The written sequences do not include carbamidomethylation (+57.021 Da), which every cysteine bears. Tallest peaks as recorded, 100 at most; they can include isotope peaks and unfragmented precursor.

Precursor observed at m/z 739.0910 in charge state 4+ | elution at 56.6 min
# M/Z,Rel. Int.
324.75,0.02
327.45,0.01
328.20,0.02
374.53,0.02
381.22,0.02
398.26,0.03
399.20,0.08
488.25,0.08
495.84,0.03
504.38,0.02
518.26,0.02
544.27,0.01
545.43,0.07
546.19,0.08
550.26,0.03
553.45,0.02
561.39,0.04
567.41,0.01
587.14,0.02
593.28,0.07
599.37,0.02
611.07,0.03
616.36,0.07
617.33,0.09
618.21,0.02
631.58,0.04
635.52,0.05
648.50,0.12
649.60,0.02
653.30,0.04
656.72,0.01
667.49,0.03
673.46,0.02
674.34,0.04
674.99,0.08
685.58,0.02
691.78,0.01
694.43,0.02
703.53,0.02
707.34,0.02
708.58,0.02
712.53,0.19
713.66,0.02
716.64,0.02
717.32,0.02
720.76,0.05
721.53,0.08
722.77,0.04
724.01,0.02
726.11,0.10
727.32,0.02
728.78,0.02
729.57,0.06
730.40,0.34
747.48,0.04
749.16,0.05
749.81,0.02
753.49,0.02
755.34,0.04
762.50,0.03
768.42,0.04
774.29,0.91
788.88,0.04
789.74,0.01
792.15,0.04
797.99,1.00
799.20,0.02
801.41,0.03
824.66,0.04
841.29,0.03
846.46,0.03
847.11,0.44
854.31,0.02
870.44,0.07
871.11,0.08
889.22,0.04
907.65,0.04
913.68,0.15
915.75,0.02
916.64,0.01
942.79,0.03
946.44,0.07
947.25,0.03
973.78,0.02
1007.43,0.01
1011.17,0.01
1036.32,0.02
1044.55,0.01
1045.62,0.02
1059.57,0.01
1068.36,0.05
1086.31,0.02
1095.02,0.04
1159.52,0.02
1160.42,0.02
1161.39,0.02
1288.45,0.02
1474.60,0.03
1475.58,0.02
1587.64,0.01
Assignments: b4-H2O 398.26, b4-NH3 or y3-H2O 399.20, y14 3+ 488.25, y10 2+ 495.84, b5-NH3 546.19, y11 2+ 553.45, y5 561.39, b6-H2O 616.36, b6-NH3 617.33, b6-NH3 M+1 618.21, y6 648.50, y6 M+1 649.60, y20 3+ 712.53, y7-NH3 730.40, y7 747.48, y22 3+ 774.29, y15 2+ 788.88, y23 3+ 797.99, b8-H2O 801.41, y16 2+ 824.66, y8 846.46, y24 3+ 847.11, y17 2+ 889.22, y26 3+ 913.68, y18 2+ 946.44, b12-H2O 1288.45, b14-H2O 1474.60, b14-H2O M+1 1475.58
Peptide matches:
#1 QSEAFAGQNEDEADLKDDGSVVSGSNKR - confident
PTMs: none
Precursor mass error: +0.5 ppm
Share of listed intensity explained: 66%
Backbone bonds with an ion: 16 of 27
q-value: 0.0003
Taxon: Saccharomyces cerevisiae
Measured neutral mass: 2952.335 Da

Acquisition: Species: Saccharomyces cerevisiae. Digestion protease: trypsin. For these measurements the instrument was LTQ Orbitrap. Fragments were measured at unit resolution, so match them within 0.5 m/z.